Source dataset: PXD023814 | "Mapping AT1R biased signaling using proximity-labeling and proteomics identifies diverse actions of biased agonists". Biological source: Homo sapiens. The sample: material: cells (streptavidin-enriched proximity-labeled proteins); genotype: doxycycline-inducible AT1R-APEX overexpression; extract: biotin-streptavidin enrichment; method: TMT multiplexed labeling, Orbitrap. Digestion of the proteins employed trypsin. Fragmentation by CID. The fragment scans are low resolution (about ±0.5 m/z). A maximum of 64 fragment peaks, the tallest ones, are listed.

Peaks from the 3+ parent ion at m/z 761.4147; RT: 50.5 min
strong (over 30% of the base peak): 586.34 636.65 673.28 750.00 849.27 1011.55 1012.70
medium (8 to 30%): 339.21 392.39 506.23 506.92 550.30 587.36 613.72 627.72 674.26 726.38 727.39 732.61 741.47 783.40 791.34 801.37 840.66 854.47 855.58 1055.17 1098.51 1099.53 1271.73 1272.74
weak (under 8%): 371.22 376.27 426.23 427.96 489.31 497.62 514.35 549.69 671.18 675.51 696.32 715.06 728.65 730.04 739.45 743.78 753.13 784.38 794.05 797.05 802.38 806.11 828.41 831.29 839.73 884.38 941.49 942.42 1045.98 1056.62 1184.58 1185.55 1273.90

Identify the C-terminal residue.
Arginine, R.

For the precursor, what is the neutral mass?
2281.222 Da, from (m/z − 1.00728) × 3.

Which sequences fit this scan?
[+229.1629]-GLNVIGASDQSPLQSPSNLR
Conf.: 99%
Other candidates: none close

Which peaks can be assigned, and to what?
y4 489.31; y5 586.34; y6 673.28; y7 801.37; y9 1011.55; y9(2+) 506.23; y10 1098.51; y10(2+) 549.69; y11(2+) 613.72; y13(2+) 715.06; b3 514.35; b5 726.38; b7 854.47; b8 941.49; b9 1056.62; b10 1184.58; b11 1271.73; b11(2+) 636.65; b15(2+) 849.27; b13-18(2+) 732.61; b6(2+) or y7-18(2+) 392.39; b13(2+) or y14-18(2+) 741.47; b6 or y7-18 783.40; y5+i 587.36; y6+i 674.26; b5+i 727.39; y7+i 802.38; b7+i 855.58; b8+i 942.42; b11+i 1272.74